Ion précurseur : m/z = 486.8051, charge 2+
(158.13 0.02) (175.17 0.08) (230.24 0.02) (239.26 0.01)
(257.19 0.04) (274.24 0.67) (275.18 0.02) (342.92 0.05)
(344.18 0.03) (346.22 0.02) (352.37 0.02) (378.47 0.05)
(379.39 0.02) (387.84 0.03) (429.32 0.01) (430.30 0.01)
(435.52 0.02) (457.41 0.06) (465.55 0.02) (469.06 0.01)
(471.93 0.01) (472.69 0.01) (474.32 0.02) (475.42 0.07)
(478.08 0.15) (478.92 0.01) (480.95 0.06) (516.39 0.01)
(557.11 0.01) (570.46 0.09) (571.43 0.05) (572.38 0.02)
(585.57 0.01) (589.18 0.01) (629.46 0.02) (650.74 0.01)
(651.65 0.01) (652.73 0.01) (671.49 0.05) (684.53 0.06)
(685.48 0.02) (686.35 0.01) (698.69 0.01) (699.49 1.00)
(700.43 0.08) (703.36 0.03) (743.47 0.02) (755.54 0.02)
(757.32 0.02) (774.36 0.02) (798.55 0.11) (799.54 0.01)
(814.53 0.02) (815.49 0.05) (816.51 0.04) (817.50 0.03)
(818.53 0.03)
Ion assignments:
175.17	y1 +R
274.24	y2 +V
699.49	b5
798.55	b6 +V
257.19	y2-NH3
671.49	a5
478.08	prec-H2O(2+)
700.43	b5 isotope
799.54	b6 isotope
Putative IDs:
1. (+229.16)-IELGGVR (unlikely, 35%)
2. (+229.16)-ASSPLLR (unlikely, 5%)
3. anything else (possible, 60%)
The evidence is split between these peptides.
Precursor neutral mass: 971.596 Da

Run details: Taxon: Homo sapiens. Enzyme used for proteolysis: trypsin. The instrument was Orbitrap Fusion Lumos, and the fragmentation method was CID. Expect fragment mass errors of up to 0.5 m/z.